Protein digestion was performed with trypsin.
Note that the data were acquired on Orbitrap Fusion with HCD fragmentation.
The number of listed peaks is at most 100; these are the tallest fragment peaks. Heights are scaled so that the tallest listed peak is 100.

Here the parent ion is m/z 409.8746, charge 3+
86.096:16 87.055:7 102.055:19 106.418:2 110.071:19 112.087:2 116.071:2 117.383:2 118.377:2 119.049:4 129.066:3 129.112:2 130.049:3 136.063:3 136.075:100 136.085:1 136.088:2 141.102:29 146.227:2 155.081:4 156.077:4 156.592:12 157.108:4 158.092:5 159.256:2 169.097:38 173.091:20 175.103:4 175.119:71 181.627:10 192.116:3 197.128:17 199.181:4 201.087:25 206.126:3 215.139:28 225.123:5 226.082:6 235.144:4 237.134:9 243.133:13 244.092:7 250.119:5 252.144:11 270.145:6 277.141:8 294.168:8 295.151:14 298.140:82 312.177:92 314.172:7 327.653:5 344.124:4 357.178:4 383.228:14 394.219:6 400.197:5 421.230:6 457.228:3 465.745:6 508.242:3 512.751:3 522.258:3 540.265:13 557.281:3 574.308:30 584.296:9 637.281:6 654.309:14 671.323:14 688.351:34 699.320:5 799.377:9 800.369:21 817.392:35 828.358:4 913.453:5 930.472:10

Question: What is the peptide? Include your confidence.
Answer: PAEIENYVHR (almost certain, 99%)

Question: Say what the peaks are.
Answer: [(86.096, "immonium L/I"), (87.055, "immonium N"), (102.055, "immonium E"), (110.071, "immonium H"), (112.087, "immonium R-17"), (129.112, "immonium R"), (136.075, "immonium Y"), (141.102, "a2"), (156.592, "y2^2"), (157.108, "y1-18"), (158.092, "y1-17"), (169.097, "b2"), (173.091, "internal AE-28"), (175.119, "y1"), (201.087, "internal AE"), (206.126, "y3^2"), (215.139, "internal EI-28"), (225.123, "internal EI-18"), (226.082, "internal EN-18"), (237.134, "internal VH"), (243.133, "internal EI"), (244.092, "internal EN"), (270.145, "a3"), (294.168, "y2-18"), (295.151, "y2-17"), (298.140, "b3"), (312.177, "y2"), (314.172, "internal AEI"), (357.178, "internal IEN"), (394.219, "y3-17"), (400.197, "y6-18^2"), (457.228, "y7-17^2"), (465.745, "y7^2"), (522.258, "b5-18"), (540.265, "b5"), (557.281, "y4-17"), (574.308, "y4"), (637.281, "b6-17"), (654.309, "b6"), (671.323, "y5-17"), (688.351, "y5"), (800.369, "y6-17"), (817.392, "y6"), (913.453, "y7-17"), (930.472, "y7")]

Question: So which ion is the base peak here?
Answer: m/z 136.075 = immonium Y; the immonium ion of tyrosine.

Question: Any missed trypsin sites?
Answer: No site was missed.

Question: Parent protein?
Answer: DEAD-box ATP-dependent RNA helicase 35 (RH35, Q9LU46), residues 475 to 484; it is shared, with other genes numbering 4.